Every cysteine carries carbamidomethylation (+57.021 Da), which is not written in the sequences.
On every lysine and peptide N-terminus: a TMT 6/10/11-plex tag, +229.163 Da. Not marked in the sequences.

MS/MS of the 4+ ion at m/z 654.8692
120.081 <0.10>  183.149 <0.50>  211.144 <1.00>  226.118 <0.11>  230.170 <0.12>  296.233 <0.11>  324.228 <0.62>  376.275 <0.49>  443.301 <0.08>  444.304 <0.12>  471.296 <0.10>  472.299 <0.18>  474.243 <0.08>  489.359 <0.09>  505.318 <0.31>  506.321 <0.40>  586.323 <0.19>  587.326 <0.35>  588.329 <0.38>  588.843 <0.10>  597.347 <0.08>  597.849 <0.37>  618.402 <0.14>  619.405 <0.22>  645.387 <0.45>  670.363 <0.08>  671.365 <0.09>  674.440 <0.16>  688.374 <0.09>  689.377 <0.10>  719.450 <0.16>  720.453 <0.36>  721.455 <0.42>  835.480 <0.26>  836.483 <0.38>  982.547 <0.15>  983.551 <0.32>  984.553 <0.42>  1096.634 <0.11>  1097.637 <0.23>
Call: VACALDSM[Oxidation]VLGEPQILGQLK
Reliability: 60%
Observed mass: 2615.448 Da
Ion assignments:
120.081 <0.10>[unassigned]  183.149 <0.50>[unassigned]  211.144 <1.00>[unassigned]  226.118 <0.11>[unassigned]  230.170 <0.12>[intact tag]  296.233 <0.11>[unassigned]  324.228 <0.62>[unassigned]  376.275 <0.49>[y1]  443.301 <0.08>[unassigned]  444.304 <0.12>[unassigned]  471.296 <0.10>[unassigned]  472.299 <0.18>[unassigned]  474.243 <0.08>[unassigned]  489.359 <0.09>[y2]  505.318 <0.31>[unassigned]  506.321 <0.40>[y7-17(2+)]  586.323 <0.19>[unassigned]  587.326 <0.35>[unassigned]  588.329 <0.38>[unassigned]  588.843 <0.10>[unassigned]  597.347 <0.08>[unassigned]  597.849 <0.37>[unassigned]  618.402 <0.14>[unassigned]  619.405 <0.22>[unassigned]  645.387 <0.45>[unassigned]  670.363 <0.08>[unassigned]  671.365 <0.09>[unassigned]  674.440 <0.16>[y4]  688.374 <0.09>[unassigned]  689.377 <0.10>[unassigned]  719.450 <0.16>[unassigned]  720.453 <0.36>[unassigned]  721.455 <0.42>[unassigned]  835.480 <0.26>[unassigned]  836.483 <0.38>[unassigned]  982.547 <0.15>[unassigned]  983.551 <0.32>[unassigned]  984.553 <0.42>[y16-18(2+)]  1096.634 <0.11>[unassigned]  1097.637 <0.23>[unassigned]

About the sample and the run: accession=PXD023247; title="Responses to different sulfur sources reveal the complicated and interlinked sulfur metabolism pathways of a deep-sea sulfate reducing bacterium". Organism(s): Oceanidesulfovibrio marinus. Recorded for this sample: run type: fraction series; strain: CS1; material: cells. Cleaved with trypsin. Fragment spectra were generated by HCD and measured on Q Exactive Plus.